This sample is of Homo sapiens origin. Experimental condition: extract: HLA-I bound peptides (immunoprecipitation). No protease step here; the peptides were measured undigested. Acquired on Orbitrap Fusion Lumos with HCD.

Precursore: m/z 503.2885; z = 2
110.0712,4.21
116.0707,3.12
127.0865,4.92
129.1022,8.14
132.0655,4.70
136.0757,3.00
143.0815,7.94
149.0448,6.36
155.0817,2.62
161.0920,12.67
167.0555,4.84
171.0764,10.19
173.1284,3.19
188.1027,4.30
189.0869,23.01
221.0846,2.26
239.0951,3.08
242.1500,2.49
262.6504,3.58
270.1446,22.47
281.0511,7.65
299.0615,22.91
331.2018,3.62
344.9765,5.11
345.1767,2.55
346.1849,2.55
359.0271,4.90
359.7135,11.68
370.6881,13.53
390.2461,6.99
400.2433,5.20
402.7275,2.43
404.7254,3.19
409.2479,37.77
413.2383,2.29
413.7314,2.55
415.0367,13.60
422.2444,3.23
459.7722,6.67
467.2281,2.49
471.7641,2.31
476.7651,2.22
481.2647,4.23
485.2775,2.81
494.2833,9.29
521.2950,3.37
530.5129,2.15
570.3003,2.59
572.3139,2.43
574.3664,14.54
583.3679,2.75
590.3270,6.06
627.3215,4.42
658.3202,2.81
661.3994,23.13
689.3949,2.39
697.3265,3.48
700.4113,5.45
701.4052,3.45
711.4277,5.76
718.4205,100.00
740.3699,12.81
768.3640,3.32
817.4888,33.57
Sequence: STVGSAISRK, probability 99%
Chemical formula: C41H76N14O15
Calculated monoisotopic mass: 1004.5615 Da
Precursor mass error: +1.0 ppm
Intensity explained: 61%
Cleavages seen: 6 of 9
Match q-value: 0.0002
Protein's organism: Homo sapiens
Neutral mass: 1004.562 Da
Order taken from the database: A6-I7, S8-K10
Peak identities:
y1-H2O 129.10
a2 161.09
b2-H2O 171.08
b2 189.09
b3-H2O 270.14
y6++ 331.20
b4 345.18
y7++ 359.71
y3 390.25
y8-H2O++ 400.24
y8++ 409.25
y9++ 459.77
precursor-H2O++ 494.28
y5 574.37
y6 661.40
y7-H2O 700.41
y7 718.42
y8 817.49